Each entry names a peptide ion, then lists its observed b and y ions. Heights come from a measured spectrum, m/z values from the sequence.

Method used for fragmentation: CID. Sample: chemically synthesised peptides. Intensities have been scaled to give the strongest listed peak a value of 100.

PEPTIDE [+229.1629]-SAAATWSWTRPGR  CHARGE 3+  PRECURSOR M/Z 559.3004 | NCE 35
<pre>
631.36,100.0 "b5"
674.35,81.0 "b10²⁺"
751.39,70.0 "b12²⁺"
530.31,63.0 "b4"
329.19,59.0 "y3"
430.23,30.0 "y7²⁺"
459.28,29.0 "b3"
680.35,29.0 "y12²⁺"
904.47,25.0 "b7"
586.34,22.0 "y5"
644.83,19.0 "y11²⁺"
817.44,19.0 "b6"
523.27,17.0 "y8²⁺"
386.71,16.0 "y6²⁺"
772.42,13.0 "y6"
859.45,13.0 "y7"
175.12,12.0 "y1"
293.67,11.0 "y5²⁺"
388.24,11.0 "b2"
317.20,10.0 "b1"
609.31,10.0 "y10²⁺"
485.29,8.0 "y4"
573.79,5.0 "y9²⁺"
722.88,4.0 "b11²⁺"
243.15,3.0 "y4²⁺"
1191.60,3.0 "b9"
1045.53,2.0 "y8"
232.14,1.0 "y2"
1090.55,1.0 "b8"
</pre>

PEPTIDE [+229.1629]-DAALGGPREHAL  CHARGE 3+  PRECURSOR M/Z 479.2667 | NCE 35
<pre>
617.33,100.0 "b10²⁺"
652.85,19.0 "b11²⁺"
548.80,11.0 "b9²⁺"
487.27,7.0 "b3"
203.14,4.0 "y2"
418.72,3.0 "y8²⁺"
600.36,3.0 "b4"
836.44,2.0 "y8"
345.20,1.0 "b1"
390.21,1.0 "y7²⁺"
416.23,1.0 "b2"
657.38,1.0 "b5"
722.39,1.0 "y6"
</pre>

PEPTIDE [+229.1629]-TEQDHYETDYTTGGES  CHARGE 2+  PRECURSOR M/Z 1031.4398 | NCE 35
<pre>
978.92,100.0 "b15²⁺"
674.80,47.0 "b9²⁺"
756.33,44.0 "b10²⁺"
914.40,39.0 "b14²⁺"
1348.59,35.0 "b9"
703.35,30.0 "b4"
1003.47,28.0 "b6"
829.32,27.0 "y8"
840.40,24.0 "b5"
806.85,23.0 "b11²⁺"
1511.65,21.0 "b10"
1132.51,20.0 "b7"
930.37,18.0 "y9"
714.29,16.0 "y7"
857.38,12.0 "b12²⁺"
460.26,11.0 "b2"
617.28,10.0 "b8²⁺"
1233.56,9.0 "b8"
885.89,8.0 "b13²⁺"
1359.53,7.0 "y12"
866.33,6.0 "y15²⁺"
450.18,5.0 "y5"
588.32,5.0 "b3"
1612.70,5.0 "b11"
551.23,4.0 "y6"
1222.47,4.0 "y11"
331.22,3.0 "b1"
801.81,3.0 "y14²⁺"
</pre>

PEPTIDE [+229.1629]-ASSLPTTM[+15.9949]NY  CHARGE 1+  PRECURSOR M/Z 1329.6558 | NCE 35
<pre>
588.36,100.0 "b4"
742.31,67.0 "y6"
887.50,43.0 "b7"
1148.58,41.0 "b9"
475.27,27.0 "b3"
786.46,24.0 "b6"
1034.54,22.0 "b8"
855.39,10.0 "y7"
1029.46,7.0 "y9"
685.41,4.0 "b5"
388.24,3.0 "b2"
544.21,3.0 "y4"
942.42,2.0 "y8"
443.16,1.0 "y3"
</pre>